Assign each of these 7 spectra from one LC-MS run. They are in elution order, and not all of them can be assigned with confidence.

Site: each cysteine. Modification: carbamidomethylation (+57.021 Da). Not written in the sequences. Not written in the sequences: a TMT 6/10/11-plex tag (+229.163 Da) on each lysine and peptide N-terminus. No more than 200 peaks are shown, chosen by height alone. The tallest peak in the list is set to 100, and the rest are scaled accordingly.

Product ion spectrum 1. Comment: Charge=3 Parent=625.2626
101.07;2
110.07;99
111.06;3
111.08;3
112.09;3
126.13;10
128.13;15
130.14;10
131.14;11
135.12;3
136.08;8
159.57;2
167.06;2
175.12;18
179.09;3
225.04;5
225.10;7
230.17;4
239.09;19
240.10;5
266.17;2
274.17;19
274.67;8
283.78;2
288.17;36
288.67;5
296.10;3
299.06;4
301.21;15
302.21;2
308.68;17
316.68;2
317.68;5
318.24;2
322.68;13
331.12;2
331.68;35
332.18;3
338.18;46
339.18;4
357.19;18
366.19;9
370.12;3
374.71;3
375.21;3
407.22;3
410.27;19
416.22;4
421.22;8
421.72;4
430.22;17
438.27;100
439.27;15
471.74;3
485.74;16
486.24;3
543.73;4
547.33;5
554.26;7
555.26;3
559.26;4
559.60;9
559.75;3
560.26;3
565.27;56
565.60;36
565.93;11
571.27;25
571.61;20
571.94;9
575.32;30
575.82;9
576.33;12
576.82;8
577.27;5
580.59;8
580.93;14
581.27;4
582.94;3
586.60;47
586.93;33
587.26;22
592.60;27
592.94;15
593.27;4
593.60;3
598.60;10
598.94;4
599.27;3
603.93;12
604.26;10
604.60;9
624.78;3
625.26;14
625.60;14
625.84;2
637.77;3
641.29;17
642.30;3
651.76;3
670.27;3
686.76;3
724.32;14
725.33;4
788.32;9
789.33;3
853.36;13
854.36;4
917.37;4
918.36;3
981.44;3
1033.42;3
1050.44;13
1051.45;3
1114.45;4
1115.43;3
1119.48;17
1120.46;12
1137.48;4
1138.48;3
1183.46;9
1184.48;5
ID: AHHSS(+79.97)QEM(+15.99)SSEYR (confidence 0.60); else AHHS(+79.97)SQEM(+15.99)SSEYR (confidence 0.40)
Observed mass: 1872.766 Da
Marked peaks for the first candidate:
  438.27 b2
  110.07 imm H
  338.18 y2
  288.17 b3++
  331.68 b4++
  575.32 b3
  592.60 parent-H3PO4+++
  410.27 a2
  175.12 y1
  641.29 y5
  430.22 b6-H3PO4++
  592.94 parent-H3PO4+++ 13C
  439.27 b2 13C
  301.21 b1
  128.13 tag reporter
  724.32 y6-CH4SO
  853.36 y7-CH4SO
  322.68 b4-H2O++
  576.33 b3 13C
  603.93 parent-CH4SO+++
  131.14 tag reporter
  604.26 parent-CH4SO+++ 13C
  130.14 tag reporter
  126.13 tag reporter
  788.32 y6
  366.19 b5-H3PO4++
  604.60 parent-CH4SO+++ 13C2
  136.08 imm Y
  225.10 HS internal
  554.26 y4
  288.67 b3++ 13C
  547.33 a3
  230.17 tag ion
  1114.45 y9-H3PO4
  593.27 parent-H3PO4+++ 13C2
  917.37 y7
  339.18 y2 13C
  543.73 b7++
  725.33 y6-CH4SO 13C
  854.36 y7-CH4SO 13C
  332.18 b4++ 13C
  112.09 imm R-NH3
  555.26 y4 13C
  651.76 b9-H2O++
  111.08 imm H 13C
  642.30 y5 13C
  593.60 parent-H3PO4+++ 13C3
  789.33 y6 13C
  101.07 imm Q
  302.21 b1 13C

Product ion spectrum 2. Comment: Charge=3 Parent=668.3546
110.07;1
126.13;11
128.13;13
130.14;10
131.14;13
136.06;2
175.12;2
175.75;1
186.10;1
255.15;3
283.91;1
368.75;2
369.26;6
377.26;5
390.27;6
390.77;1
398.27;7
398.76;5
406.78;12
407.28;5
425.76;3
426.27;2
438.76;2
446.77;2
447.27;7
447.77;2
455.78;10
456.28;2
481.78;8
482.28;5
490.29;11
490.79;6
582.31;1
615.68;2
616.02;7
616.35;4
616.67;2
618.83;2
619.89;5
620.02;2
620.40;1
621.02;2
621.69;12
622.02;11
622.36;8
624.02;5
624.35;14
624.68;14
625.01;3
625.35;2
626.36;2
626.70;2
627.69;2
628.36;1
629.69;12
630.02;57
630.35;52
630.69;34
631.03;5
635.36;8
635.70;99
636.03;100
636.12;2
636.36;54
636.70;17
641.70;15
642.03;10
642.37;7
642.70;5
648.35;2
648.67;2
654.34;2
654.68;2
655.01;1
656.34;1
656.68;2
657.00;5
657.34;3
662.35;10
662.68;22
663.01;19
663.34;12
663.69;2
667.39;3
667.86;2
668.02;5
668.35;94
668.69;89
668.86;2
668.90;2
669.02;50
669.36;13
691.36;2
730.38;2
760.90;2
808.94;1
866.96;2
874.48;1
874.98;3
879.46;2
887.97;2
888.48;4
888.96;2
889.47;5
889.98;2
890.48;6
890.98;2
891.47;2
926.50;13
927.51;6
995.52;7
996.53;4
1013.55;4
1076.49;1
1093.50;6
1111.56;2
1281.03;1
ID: RRPRDS(+79.97)PVLSNSGPR (confidence 0.90)
Chemical formula: C77[13C]4H141N29[15N]O27P; Precursor error: -0.2 ppm; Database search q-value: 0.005; Observed mass: 2002.042 Da
Marked peaks:
  636.03 parent-H3PO4+++ 13C
  635.70 parent-H3PO4+++
  668.35 parent+++
  668.69 parent+++ 13C
  636.36 parent-H3PO4+++ 13C2
  669.02 parent+++ 13C2
  662.68 parent-NH3+++
  663.01 parent-NH3+++ 13C
  636.70 parent-H3PO4+++ 13C3
  669.36 parent+++ 13C3
  128.13 tag reporter
  926.50 y9
  131.14 tag reporter
  663.34 parent-NH3+++ 13C2
  126.13 tag reporter
  490.29 b6-H3PO4++
  130.14 tag reporter
  455.78 b5++
  662.35 parent-H2O+++
  995.52 y10-H3PO4
  398.27 b4++
  447.27 b5-NH3++
  490.79 b6-H3PO4++ 13C
  1093.50 y10
  927.51 y9 13C
  996.53 y10-H3PO4 13C
  255.15 y2-NH3
  175.12 y1
  446.77 b5-H2O++
  456.28 b5++ 13C
  730.38 y7
  447.77 b5-NH3++ 13C
  1076.49 y10-NH3

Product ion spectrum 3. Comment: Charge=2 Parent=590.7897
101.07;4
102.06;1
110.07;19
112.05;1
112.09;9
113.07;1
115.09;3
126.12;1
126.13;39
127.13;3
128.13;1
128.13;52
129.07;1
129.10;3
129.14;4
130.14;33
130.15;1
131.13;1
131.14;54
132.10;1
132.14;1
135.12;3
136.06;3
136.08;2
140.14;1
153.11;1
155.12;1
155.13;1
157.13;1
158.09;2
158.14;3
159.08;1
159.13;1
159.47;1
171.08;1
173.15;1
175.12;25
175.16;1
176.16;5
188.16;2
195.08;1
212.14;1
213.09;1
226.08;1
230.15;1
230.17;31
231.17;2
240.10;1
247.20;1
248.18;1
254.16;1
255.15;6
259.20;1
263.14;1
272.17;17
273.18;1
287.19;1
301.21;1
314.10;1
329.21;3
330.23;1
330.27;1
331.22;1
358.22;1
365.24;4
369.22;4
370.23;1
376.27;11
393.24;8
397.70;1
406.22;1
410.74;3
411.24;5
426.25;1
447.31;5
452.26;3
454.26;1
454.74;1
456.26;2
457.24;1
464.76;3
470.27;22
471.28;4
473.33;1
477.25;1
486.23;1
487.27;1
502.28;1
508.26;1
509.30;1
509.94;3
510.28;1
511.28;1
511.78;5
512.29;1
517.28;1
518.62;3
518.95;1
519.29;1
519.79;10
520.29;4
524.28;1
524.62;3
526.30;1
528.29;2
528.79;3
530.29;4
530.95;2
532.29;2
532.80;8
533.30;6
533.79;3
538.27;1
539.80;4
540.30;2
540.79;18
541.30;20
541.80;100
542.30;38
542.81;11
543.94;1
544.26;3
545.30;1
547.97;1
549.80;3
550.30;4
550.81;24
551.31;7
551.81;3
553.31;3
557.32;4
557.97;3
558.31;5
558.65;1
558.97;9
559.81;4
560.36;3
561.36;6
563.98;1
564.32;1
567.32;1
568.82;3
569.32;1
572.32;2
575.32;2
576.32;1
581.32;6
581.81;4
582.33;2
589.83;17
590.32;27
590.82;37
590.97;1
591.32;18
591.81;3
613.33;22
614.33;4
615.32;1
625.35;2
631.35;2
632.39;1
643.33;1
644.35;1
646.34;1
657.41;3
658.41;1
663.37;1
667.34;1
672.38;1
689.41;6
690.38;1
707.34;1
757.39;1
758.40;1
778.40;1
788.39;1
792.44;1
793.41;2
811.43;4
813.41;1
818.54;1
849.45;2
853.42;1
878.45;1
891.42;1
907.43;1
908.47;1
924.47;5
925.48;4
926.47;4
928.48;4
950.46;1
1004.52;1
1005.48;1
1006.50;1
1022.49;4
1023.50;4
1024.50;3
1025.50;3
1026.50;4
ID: YHT(+79.97)PTPR (confidence 0.95)
Chemical formula: C47[13C]4H79N13[15N]O16P; Precursor error: +0.7 ppm; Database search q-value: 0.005; Observed mass: 1179.565 Da
Marked peaks:
  541.80 parent-H3PO4++
  131.14 tag reporter
  128.13 tag reporter
  126.13 tag reporter
  542.30 parent-H3PO4++ 13C
  130.14 tag reporter
  230.17 tag ion
  175.12 y1
  613.33 b3-H3PO4
  470.27 y4
  110.07 imm H
  272.17 y2
  542.81 parent-H3PO4++ 13C2
  112.09 imm R-NH3
  393.24 b1
  255.15 y2-NH3
  614.33 b3-H3PO4 13C
  471.28 y4 13C
  129.14 tag reporter
  811.43 b5-H3PO4
  365.24 a1
  530.29 b2
  452.26 y4-H2O
  553.31 y5-H3PO4
  127.13 tag reporter
  231.17 tag ion 13C
  158.09 y1-NH3
  136.08 imm Y
  128.13 tag reporter
  132.14 tag reporter 13C
  406.22 b5-H3PO4++
  254.16 y2-H2O
  126.12 tag reporter
  454.74 b6-H3PO4++

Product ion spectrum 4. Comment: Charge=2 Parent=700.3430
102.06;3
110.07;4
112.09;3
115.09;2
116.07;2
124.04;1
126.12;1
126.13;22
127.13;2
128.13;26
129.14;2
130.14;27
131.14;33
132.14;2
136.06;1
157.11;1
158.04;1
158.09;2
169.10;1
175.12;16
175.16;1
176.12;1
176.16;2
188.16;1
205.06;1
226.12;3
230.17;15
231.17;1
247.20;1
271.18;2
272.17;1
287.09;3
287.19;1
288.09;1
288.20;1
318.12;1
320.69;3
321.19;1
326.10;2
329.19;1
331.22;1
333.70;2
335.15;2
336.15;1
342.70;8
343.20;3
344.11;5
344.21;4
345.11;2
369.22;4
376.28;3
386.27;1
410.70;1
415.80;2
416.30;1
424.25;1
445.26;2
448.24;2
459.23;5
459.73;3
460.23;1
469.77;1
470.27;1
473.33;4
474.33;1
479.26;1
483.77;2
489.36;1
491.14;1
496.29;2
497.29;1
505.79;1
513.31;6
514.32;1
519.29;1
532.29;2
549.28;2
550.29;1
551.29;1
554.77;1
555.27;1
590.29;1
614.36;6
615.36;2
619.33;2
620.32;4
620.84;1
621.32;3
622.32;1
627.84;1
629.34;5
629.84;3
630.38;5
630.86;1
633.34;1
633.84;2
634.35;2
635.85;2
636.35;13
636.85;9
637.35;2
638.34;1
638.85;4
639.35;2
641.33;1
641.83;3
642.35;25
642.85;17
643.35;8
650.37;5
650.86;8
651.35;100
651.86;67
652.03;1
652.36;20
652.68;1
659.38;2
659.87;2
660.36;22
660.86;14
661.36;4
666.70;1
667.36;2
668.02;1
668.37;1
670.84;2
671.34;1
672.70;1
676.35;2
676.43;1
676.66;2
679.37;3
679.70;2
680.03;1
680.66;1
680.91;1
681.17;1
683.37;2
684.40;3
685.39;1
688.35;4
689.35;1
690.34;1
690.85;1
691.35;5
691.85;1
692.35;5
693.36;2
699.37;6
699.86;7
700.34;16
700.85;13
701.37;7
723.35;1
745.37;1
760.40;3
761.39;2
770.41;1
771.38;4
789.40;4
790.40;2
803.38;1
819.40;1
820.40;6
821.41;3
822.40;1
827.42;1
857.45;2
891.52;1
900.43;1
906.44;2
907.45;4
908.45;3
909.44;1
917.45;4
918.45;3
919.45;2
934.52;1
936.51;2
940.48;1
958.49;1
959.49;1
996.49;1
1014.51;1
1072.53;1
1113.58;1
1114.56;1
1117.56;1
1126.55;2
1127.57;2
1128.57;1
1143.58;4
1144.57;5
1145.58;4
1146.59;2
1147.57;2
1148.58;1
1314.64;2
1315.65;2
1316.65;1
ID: NTSSS(+79.97)TPQLR (confidence 0.95)
Chemical formula: C51[13C]4H96N16[15N]O23P; Precursor error: +0.5 ppm; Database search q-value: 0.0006; Observed mass: 1398.671 Da
Marked peaks:
  651.35 parent-H3PO4++
  651.86 parent-H3PO4++ 13C
  131.14 tag reporter
  130.14 tag reporter
  128.13 tag reporter
  126.13 tag reporter
  652.36 parent-H3PO4++ 13C2
  700.34 parent++
  175.12 y1
  230.17 tag ion
  700.85 parent++ 13C
  513.31 y4
  614.36 y5
  688.35 b5-H3PO4
  344.21 b1
  789.40 b6-H3PO4
  112.09 imm R-NH3
  532.29 b3
  496.29 y4-NH3
  129.14 tag reporter
  619.33 b4
  445.26 b2
  158.09 y1-NH3
  127.13 tag reporter
  857.45 y8-H3PO4
  271.18 y2-NH3
  1127.57 b9-H3PO4
  683.37 y6-H3PO4
  615.36 y5 13C
  790.40 b6-H3PO4 13C
  132.14 tag reporter 13C
  1014.51 b8-H3PO4
  514.32 y4 13C
  231.17 tag ion 13C
  958.49 y9-H3PO4
  288.20 y2
  689.35 b5-H3PO4 13C
  959.49 y9-H3PO4 13C
  770.41 y7-H3PO4
  157.11 y1-H2O
  176.12 y1 13C
  126.12 tag reporter
  1128.57 b9-H3PO4 13C

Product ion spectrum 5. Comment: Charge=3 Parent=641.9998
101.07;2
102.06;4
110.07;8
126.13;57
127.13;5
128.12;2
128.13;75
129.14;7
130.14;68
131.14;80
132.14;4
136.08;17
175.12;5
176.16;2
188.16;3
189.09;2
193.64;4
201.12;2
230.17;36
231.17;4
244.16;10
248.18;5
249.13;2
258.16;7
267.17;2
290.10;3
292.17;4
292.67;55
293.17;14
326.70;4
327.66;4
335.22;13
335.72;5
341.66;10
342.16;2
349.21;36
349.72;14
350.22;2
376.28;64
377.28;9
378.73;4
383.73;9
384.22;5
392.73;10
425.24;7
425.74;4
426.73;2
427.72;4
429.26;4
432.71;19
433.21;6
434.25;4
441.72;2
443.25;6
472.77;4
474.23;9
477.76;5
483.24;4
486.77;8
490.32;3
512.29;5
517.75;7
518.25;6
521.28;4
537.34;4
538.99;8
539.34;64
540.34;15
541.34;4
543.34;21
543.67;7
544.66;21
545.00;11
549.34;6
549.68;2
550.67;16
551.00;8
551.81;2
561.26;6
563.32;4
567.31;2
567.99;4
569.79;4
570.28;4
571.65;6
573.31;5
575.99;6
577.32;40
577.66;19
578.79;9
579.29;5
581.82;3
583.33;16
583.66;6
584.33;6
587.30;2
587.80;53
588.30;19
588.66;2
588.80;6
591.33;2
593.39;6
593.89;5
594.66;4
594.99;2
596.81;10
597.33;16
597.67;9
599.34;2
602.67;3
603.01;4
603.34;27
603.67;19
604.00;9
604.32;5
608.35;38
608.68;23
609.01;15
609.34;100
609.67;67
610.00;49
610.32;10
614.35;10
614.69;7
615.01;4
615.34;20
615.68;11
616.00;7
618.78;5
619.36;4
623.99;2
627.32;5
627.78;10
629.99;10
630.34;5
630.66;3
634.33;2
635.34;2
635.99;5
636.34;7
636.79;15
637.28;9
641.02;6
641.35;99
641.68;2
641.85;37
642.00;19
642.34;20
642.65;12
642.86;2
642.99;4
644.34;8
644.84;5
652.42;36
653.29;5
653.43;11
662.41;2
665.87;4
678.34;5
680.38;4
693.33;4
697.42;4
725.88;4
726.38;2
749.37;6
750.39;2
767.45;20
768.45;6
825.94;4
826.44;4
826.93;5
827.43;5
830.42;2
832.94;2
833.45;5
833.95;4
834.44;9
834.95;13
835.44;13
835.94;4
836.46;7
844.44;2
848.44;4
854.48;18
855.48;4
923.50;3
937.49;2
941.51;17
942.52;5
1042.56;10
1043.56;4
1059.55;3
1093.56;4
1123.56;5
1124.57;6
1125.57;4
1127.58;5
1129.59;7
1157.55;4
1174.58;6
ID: RES(+79.97)LSTSSDLYK (confidence 0.99)
Chemical formula: C74[13C]8H137N18[15N]2O30P; Precursor error: +1.0 ppm; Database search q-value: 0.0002; Observed mass: 1922.978 Da
Marked peaks:
  609.34 parent-H3PO4+++
  131.14 tag reporter
  128.13 tag reporter
  130.14 tag reporter
  609.67 parent-H3PO4+++ 13C
  539.34 y2
  376.28 y1
  126.13 tag reporter
  292.67 b3-H3PO4++
  587.80 b9-H3PO4++
  652.42 y3
  230.17 tag ion
  349.21 b4-H3PO4++
  767.45 y4
  642.34 parent+++ 13C
  432.71 b5-H2O++
  642.00 parent+++
  588.30 b9-H3PO4++ 13C
  854.48 y5
  136.08 imm Y
  941.51 y6
  540.34 y2 13C
  636.79 b9++
  293.17 b3-H3PO4++ 13C
  349.72 b4-H3PO4++ 13C
  653.43 y3 13C
  627.78 b9-H2O++
  1042.56 y7
  341.66 b3++
  392.73 b5-H3PO4++
  377.28 y1 13C
  644.34 b10-H3PO4++
  486.77 b7-H3PO4++
  258.16 b2++
  129.14 tag reporter
  1129.59 y8
  433.21 b5-H2O++ 13C
  588.80 b9-H3PO4++ 13C2
  443.25 b6-H3PO4++
  1174.58 b9-H3PO4
  768.45 y4 13C
  127.13 tag reporter
  942.52 y6 13C
  635.99 parent-H2O+++
  644.84 b10-H3PO4++ 13C
  697.42 b4-H3PO4
  855.48 y5 13C
  231.17 tag ion 13C
  693.33 b10++
  541.34 y2 13C2
  725.88 b11-H3PO4++
  193.64 b1++
  132.14 tag reporter 13C
  483.24 b6-H2O++
  102.06 imm E
  1157.55 b8
  1043.56 y7 13C
  290.10 SSD internal
  923.50 y6-H2O
  201.12 LS internal
  128.12 tag reporter
  350.22 b4-H3PO4++ 13C2
  441.72 b5++
  342.16 b3++ 13C
  189.09 ST internal
  726.38 b11-H3PO4++ 13C

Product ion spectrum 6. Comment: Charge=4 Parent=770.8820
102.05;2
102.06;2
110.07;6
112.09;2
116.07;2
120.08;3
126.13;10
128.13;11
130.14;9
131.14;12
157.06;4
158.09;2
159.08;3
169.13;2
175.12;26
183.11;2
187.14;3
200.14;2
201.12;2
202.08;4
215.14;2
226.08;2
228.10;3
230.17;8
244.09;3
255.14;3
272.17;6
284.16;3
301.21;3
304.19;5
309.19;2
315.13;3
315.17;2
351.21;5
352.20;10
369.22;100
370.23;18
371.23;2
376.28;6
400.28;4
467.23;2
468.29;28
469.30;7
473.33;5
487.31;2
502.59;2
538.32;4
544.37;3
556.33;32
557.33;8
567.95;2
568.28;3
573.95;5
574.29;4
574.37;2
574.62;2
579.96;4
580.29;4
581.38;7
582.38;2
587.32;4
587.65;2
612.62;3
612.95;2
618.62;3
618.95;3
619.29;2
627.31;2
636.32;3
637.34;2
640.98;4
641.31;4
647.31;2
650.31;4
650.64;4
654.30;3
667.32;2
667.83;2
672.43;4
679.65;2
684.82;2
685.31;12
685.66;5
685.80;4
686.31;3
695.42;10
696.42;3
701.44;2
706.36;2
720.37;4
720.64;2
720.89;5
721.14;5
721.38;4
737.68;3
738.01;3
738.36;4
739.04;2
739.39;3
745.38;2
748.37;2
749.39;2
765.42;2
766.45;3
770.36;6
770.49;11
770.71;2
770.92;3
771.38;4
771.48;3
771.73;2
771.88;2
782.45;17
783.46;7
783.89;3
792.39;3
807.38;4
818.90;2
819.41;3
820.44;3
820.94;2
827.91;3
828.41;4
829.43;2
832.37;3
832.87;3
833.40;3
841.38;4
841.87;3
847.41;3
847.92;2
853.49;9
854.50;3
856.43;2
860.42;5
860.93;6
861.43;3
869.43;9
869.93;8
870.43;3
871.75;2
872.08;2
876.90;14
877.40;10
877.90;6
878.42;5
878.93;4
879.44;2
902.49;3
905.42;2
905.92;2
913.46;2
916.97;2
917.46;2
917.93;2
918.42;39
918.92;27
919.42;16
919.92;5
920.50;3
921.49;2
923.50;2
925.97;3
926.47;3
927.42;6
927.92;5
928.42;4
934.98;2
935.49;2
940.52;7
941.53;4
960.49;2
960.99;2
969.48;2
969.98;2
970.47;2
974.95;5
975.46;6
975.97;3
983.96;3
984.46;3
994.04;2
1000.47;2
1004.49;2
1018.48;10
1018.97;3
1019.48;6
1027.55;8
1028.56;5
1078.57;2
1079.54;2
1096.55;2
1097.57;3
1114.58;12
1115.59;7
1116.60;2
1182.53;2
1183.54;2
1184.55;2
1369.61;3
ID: AVSS(+79.97)PPTS(+79.97)PRPGSAATISSSASNIVPPR (confidence 0.70); else AVS(+79.97)SPPTS(+79.97)PRPGSAATISSSASNIVPPR (confidence 0.20); else AVSS(+79.97)PPT(+79.97)SPRPGSAATISSSASNIVPPR (confidence 0.05)
Observed mass: 3079.499 Da
Marked peaks for the first candidate:
  369.22 y3
  918.42 b16-H2O++
  556.33 b4-H3PO4
  468.29 y4
  918.92 b16-H2O++ 13C
  175.12 y1
  370.23 y3 13C
  782.45 y7
  919.42 b16-H2O++ 13C2
  876.90 b15++
  131.14 tag reporter
  685.31 b10++
  1114.58 y11
  128.13 tag reporter
  1018.48 b8-H3PO4
  126.13 tag reporter
  877.40 b15++ 13C
  695.42 y6
  352.20 y3-NH3
  130.14 tag reporter
  853.49 y8
  230.17 tag ion
  557.33 b4-H3PO4 13C
  1027.55 y10
  469.30 y4 13C
  940.52 y9
  581.38 y5
  1115.59 y11 13C
  272.17 y2
  927.42 b16++
  975.46 b17-H2O++ 13C
  1019.48 b8-H3PO4 13C
  877.90 b15++ 13C2
  351.21 y3-H2O
  919.92 b16-H2O++ 13C3
  927.92 b16++ 13C
  974.95 b17-H2O++
  1028.56 y10 13C
  400.28 b2
  841.38 b14++
  941.53 y9 13C
  928.42 b16++ 13C2
  828.41 b15-H3PO4++ 13C
  202.08 SN internal
  832.37 b14-H2O++
  827.91 b15-H3PO4++
  854.50 y8 13C
  983.96 b17++
  636.32 b10-H3PO4++
  832.87 b14-H2O++ 13C
  187.14 TI-CO internal
  841.87 b14++ 13C
  696.42 y6 13C
  301.21 b1
  975.97 b17-H2O++ 13C2
  255.14 y2-NH3
  1369.61 b10
  159.08 SA internal
  1097.57 y11-NH3
  984.46 b17++ 13C
  654.30 b4
  792.39 b14-H3PO4++
  582.38 y5 13C
  1184.55 b22-H2O++
  371.23 y3 13C2
  934.98 b17-H3PO4++
  765.42 y7-NH3
  183.11 IS-H2O internal
  923.50 y9-NH3
  315.17 SNI internal
  201.12 IS internal
  935.49 b17-H3PO4++ 13C
  158.09 y1-NH3
  215.14 TI internal
  112.09 imm R-NH3
  487.31 b3

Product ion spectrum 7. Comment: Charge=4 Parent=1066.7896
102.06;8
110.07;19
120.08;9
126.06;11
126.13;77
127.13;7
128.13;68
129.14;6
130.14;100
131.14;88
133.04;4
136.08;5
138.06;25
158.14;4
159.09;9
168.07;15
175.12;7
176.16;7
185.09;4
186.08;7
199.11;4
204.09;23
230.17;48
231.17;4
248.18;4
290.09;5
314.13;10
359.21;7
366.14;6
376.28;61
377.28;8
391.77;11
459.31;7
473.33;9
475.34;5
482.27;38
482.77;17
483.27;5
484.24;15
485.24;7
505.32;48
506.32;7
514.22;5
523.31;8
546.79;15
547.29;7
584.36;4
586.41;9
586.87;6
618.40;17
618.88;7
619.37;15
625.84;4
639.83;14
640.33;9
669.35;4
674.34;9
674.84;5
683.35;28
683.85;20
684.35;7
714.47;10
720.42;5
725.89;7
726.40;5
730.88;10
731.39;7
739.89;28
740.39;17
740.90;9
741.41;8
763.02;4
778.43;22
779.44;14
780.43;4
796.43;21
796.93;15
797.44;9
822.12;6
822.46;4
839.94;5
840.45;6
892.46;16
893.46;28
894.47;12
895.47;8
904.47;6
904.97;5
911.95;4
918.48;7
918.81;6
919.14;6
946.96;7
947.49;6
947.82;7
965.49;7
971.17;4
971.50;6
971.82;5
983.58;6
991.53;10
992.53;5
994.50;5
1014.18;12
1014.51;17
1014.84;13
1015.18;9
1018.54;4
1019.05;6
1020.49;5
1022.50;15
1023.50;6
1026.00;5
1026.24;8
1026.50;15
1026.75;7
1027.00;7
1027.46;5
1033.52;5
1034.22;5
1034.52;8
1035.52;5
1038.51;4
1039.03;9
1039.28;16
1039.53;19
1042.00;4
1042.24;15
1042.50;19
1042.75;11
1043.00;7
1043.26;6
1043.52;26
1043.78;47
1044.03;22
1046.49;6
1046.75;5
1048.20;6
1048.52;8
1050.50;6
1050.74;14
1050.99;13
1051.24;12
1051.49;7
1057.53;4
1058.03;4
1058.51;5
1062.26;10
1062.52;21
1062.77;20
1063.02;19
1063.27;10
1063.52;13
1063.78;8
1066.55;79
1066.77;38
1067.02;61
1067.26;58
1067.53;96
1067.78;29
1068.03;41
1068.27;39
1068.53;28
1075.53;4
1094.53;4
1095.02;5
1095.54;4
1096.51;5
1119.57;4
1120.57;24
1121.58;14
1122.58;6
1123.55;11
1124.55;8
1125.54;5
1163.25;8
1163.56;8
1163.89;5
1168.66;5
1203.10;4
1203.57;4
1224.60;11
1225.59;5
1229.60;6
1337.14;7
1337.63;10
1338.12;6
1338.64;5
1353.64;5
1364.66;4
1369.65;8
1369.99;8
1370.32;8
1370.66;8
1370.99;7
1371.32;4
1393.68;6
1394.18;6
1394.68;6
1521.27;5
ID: TKCDEWSIISEGKIECESAETTEDCIEK (confidence 0.90)
Chemical formula: C169[13C]16H299N39[15N]4O64S3; Precursor error: +5.8 ppm; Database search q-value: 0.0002; Observed mass: 4263.129 Da
Marked peaks:
  130.14 tag reporter
  131.14 tag reporter
  126.13 tag reporter
  128.13 tag reporter
  376.28 y1
  230.17 tag ion
  505.32 y2
  482.27 b4++
  739.89 b8++
  683.35 b7++
  893.46 y5
  778.43 y4
  1062.52 parent-NH3++++
  796.43 b9++
  1062.77 parent-NH3++++ 13C
  683.85 b7++ 13C
  1063.02 parent-NH3++++ 13C2
  740.39 b8++ 13C
  618.40 y3
  482.77 b4++ 13C
  1014.51 b20+++ 13C
  1022.50 y6
  796.93 b9++ 13C
  546.79 b5++
  639.83 b6++
  779.44 y4 13C
  1014.84 b20+++ 13C2
  1014.18 b20+++
  894.47 y5 13C
  1123.55 y7
  1224.60 y8
  1337.63 y19++ 13C
  730.88 b8-H2O++
  1063.27 parent-NH3++++ 13C3
  674.34 b7-H2O++
  640.33 b6++ 13C
  159.09 imm W
  740.90 b8++ 13C2
  1015.18 b20+++ 13C3
  797.44 b9++ 13C2
  741.41 b13+++
  1124.55 y7 13C
  377.28 y1 13C
  895.47 y5 13C2
  102.06 imm E
  127.13 tag reporter
  506.32 y2 13C
  731.39 b8-H2O++ 13C
  1337.14 y19++
  547.29 b5++ 13C
  684.35 b7++ 13C2
  918.48 b17+++
  947.82 b18+++ 13C
  947.49 b18+++
  1394.18 y20++ 13C
  904.47 b11++
  918.81 b17+++ 13C
  971.50 b19+++ 13C
  129.14 tag reporter
  1023.50 y6 13C
  822.12 b15+++
  840.45 b10++ 13C
  919.14 b17+++ 13C2
  1393.68 y20++
  1394.68 y20++ 13C2
  483.27 b4++ 13C2
  1225.59 y8 13C
  674.84 b7-H2O++ 13C
  904.97 b11++ 13C
  839.94 b10++
  1353.64 y9
  133.04 imm C(cam)
  231.17 tag ion 13C
  780.43 y4 13C2
  822.46 b15+++ 13C
  971.17 b19+++

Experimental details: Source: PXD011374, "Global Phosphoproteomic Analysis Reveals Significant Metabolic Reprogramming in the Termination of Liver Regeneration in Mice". The sample analysed here came from Mus musculus. The study maps protein phosphorylation in mouse liver at day 5 after partial hepatectomy, the termination phase of liver regeneration. It compares this with control liver. Samples were TMT-labelled and pooled, fractionated by high-pH reverse-phase chromatography, and phosphopeptides were enriched before LC-MS/MS. Experimental condition: material: liver; extract: phosphopeptides (IMAC enrichment). Digestion: trypsin. The peptide ions were fragmented by HCD; the mass spectrometer was Q Exactive Plus.